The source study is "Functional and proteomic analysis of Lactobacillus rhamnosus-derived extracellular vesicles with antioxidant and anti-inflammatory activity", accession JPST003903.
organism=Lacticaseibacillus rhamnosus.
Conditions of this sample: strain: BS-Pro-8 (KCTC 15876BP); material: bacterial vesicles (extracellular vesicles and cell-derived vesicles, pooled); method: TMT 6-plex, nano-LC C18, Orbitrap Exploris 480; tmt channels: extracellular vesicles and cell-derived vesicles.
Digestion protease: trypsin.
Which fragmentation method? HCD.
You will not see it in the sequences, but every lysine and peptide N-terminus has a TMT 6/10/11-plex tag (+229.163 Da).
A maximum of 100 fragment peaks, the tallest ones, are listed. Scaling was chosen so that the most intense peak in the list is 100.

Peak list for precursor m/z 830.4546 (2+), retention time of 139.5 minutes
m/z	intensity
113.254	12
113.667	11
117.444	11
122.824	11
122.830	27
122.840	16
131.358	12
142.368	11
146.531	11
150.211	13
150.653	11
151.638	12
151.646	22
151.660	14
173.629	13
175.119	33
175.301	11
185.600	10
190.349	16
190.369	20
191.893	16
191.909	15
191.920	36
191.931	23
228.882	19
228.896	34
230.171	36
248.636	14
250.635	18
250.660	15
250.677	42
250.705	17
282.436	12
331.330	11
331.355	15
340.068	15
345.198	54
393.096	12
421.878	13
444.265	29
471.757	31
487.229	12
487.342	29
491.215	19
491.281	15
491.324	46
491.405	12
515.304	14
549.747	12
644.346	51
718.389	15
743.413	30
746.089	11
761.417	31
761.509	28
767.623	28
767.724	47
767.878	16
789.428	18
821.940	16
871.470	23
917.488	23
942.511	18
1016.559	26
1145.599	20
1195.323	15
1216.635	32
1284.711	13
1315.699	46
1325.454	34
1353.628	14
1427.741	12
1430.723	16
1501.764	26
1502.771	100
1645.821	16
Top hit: DVAEVQALVEMAR
ID confidence: 99%
Modifications: only the fixed ones; Chemical formula: C68[13C]4H123N18[15N]O23S; Calculated mass: 1658.8864 Da; Intensity explained: 29%; Cleavages seen: 8 of 12; Protein's organism: Lacticaseibacillus rhamnosus
Peaks accounted for: 175.119 y1, 718.389 y6, 789.428 y7, 917.488 y8, 1016.559 y9, 1145.599 y10, 1216.635 y11, 1315.699 y12, 345.198 b1, 444.265 b2, 515.304 b3, 644.346 b4, 743.413 b5, 871.470 b6, 942.511 b7, 821.940 parent-NH3++, 230.171 intact tag